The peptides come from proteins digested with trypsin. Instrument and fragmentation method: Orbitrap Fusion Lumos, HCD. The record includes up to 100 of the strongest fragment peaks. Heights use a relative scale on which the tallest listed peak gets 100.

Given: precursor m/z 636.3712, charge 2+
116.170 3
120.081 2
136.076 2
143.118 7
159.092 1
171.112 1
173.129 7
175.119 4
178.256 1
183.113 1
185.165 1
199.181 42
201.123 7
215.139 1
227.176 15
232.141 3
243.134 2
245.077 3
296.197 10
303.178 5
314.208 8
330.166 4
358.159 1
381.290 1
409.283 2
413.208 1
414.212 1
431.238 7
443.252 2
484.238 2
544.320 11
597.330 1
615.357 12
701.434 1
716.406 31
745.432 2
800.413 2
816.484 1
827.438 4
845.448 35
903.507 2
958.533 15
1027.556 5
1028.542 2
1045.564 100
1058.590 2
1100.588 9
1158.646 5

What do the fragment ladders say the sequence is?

Since the precursor at m/z 636.3712 has charge 2+, its neutral mass is 1270.728 Da.

y-ion ladder, read starting at the C-terminus, from H2O plus a proton (19.018):
y1 175.119: +156.101 = R
y2 232.141: +57.022 = G
y3 303.178: +71.037 = A
y4 431.238: +128.060 = Q
y5 544.320: +113.082 = L/I
y6 615.357: +71.037 = A
y7 716.406: +101.049 = T
y8 845.448: +129.042 = E
y9 958.533: +113.085 = L/I
y10 1045.564: +87.031 = S
y11 1158.646: +113.082 = L/I
MH+ exceeds the last y ion by 113.09, corresponding to L/I

Series: b; read from: N-terminus; start: a proton (1.007):
b2 227.176: +226.169 = a mass that would fit L/I + L/I
b3 314.208: +87.032 = S

Sequence matched: IISLETALQAGR (theoretical mass 1270.725 Da). Caveat: nothing in these steps tells L from I.

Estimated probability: 99%
Annotation: 173.13 (internal IS-CO) | 175.12 (y1) | 183.11 (internal IS-H2O) | 199.18 (a2) | 201.12 (internal IS) | 215.14 (internal LE-CO) | 227.18 (b2) | 232.14 (y2) | 243.13 (internal LE) | 296.20 (b3-H2O) | 303.18 (y3) | 314.21 (b3) | 330.17 (internal SLE) | 409.28 (b4-H2O) | 414.21 (y4-NH3) | 431.24 (y4) | 443.25 (internal ISLE) | 544.32 (y5) | 615.36 (y6) | 716.41 (y7) | 827.44 (y8-H2O) | 845.45 (y8) | 958.53 (y9) | 1027.56 (y10-H2O) | 1028.54 (y10-NH3) | 1045.56 (y10) | 1158.65 (y11)